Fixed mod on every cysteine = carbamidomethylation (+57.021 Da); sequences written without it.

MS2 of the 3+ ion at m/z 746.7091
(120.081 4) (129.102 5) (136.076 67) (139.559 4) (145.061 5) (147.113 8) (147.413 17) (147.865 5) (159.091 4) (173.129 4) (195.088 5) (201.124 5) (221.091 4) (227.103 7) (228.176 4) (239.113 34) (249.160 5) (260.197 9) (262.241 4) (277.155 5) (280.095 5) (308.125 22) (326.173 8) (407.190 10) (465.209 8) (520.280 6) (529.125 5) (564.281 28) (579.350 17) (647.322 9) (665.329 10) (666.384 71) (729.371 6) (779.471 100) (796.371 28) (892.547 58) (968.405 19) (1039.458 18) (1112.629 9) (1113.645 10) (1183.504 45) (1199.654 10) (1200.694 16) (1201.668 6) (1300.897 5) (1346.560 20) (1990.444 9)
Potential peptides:
* THPEVTMN[Deamidated]GASGYLLSGYVLK (very likely, 95%)
Monoisotopic mass: 2237.1038 Da | Error: +0.7 ppm | Intensity explained: 85% | Cleavages seen: 15 of 20 | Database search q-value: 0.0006 | Taxon: Trichoplusia ni | Neutral mass: 2237.105 Da
Matched peaks: {"147.11": "y1", "260.20": "y2", "579.35": "y5", "666.38": "y6", "779.47": "y7", "892.55": "y8", "1112.63": "y10", "1199.65": "y11", "239.11": "b2", "465.21": "b4", "564.28": "b5", "665.33": "b6", "796.37": "b7", "968.41": "b9", "1039.46": "b10", "1183.50": "b12", "1346.56": "b13", "129.10": "y1-H2O", "647.32": "b6-H2O", "145.06": "internal SG", "173.13": "internal VT-CO", "201.12": "internal VT", "221.09": "internal GY", "227.10": "internal PE", "249.16": "internal YL-CO", "277.16": "internal YL", "308.13": "internal SGY", "326.17": "internal PEV", "407.19": "internal SGYV", "136.08": "imm(Y)"}

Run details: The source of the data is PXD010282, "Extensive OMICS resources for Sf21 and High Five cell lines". Organisms in this study: Spodoptera frugiperda and Trichoplusia ni. Recorded for this sample: strain: High Five; material: cells; extract: tryptic peptides, high pH reversed-phase prefractionated; method: MaxQuant Andromeda peak list, HCD FTMS. Digestion was done with trypsin. Note that fragments of known charge are reported as if singly charged.